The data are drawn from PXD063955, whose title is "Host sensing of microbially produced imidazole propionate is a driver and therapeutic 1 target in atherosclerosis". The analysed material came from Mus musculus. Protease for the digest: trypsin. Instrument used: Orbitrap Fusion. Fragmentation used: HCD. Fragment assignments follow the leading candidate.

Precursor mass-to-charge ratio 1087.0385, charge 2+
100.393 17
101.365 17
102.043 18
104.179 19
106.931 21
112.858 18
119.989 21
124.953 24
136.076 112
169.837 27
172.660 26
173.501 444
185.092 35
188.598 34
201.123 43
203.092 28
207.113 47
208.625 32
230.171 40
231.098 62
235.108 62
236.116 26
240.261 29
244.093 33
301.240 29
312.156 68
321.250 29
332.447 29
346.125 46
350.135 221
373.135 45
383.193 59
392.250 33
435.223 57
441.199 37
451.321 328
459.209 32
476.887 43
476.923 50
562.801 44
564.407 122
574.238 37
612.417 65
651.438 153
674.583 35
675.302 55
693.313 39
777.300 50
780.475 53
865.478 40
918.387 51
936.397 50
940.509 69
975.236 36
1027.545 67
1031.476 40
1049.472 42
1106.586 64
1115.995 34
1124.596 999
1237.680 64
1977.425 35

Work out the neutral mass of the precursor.
It is 2172.062 Da, since (m/z − 1.00728) × 2 gives that value.

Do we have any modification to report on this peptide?
Yes, it bears carbamidomethylation on C12 and a TMTpro tag on K16.

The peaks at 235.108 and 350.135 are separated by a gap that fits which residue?
With a residue mass of 115.027, aspartate (D) matches the gap of 115.027.

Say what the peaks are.
451.321 -> y1 +K[+304.2071] | 564.407 -> y2 +L | 651.438 -> y3 +S | 780.475 -> y4 +E | 940.509 -> y5 +C[+57.0215] | 1027.545 -> y6 +S | 1124.596 -> y7 +P | 1237.680 -> y8 +L | 235.108 -> b2 +YA | 350.135 -> b3 +D | 693.313 -> b6 +LTE | 936.397 -> b8 +DQ | 1049.472 -> b9 +L | 1106.586 -> y7-H2O | 675.302 -> b6-H2O | 918.387 -> b8-H2O | 1031.476 -> b9-H2O | 207.113 -> a2 | 185.092 -> internal PS | 201.123 -> internal SL | 231.098 -> internal TE | 244.093 -> internal DQ | 346.125 -> internal TED | 373.135 -> internal EDQ | 459.209 -> internal DLTE | 136.076 -> imm(Y)

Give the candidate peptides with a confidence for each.
YADLTEDQLPSC[+57.0215]ESLK[+304.2071]
Reliability: very high

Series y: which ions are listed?
y1, y2, y3, y4, y5, y6, y7 and y8.